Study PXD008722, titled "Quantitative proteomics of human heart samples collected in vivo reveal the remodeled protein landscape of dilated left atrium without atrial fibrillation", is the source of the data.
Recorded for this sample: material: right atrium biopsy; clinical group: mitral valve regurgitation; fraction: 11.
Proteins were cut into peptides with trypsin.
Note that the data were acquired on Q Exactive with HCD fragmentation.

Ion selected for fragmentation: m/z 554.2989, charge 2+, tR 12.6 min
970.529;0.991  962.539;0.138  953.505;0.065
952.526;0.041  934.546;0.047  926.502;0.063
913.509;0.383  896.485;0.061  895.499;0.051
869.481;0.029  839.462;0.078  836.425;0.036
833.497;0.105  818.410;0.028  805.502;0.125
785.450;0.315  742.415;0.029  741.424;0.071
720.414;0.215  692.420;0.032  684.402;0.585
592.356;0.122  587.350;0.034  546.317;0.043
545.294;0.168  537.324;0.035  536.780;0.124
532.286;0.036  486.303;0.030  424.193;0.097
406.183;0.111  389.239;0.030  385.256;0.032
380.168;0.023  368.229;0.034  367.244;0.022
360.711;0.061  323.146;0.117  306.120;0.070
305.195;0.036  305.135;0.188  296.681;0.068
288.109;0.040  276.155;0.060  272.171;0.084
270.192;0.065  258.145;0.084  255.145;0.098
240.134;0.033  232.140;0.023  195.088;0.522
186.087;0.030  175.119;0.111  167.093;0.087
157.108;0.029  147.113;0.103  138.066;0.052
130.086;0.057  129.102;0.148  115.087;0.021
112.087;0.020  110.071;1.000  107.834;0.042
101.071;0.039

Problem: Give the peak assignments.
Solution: imm(H) 110.071; y9 970.529; y6 684.402; b2 195.088; y8 913.509; y7 785.450; b3-H2O 305.135; parent-H2O++ 545.294; b3 323.146; y1 175.119; b4-H2O 406.183; y2-NH3 255.145; b4 424.193; a2 167.093; y2 272.171; b3-NH3 306.120; y9-NH3 953.505; y8-NH3 896.485; y8-H2O 895.499; y9-H2O 952.526; imm(Q) 101.071; b8 836.425; y5 587.350; y3-NH3 368.229; y3 385.256; int. GQ 186.087; y4 486.303; y1-H2O 157.108; b8-H2O 818.410; imm(R-NH3) 112.087

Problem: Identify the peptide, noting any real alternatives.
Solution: HGQTPTTLPR
Match confidence: very strong, 99%
Runners-up: -
Another precursor seems to contribute: RLPPQQIEK, charge 2, m/z 554.83; its peaks: y1 147.113; b2 270.192; y2 276.155; b3 367.244; y3 389.239; b5 592.356; b6 720.414; b7 833.497; y7 839.462; b8 962.539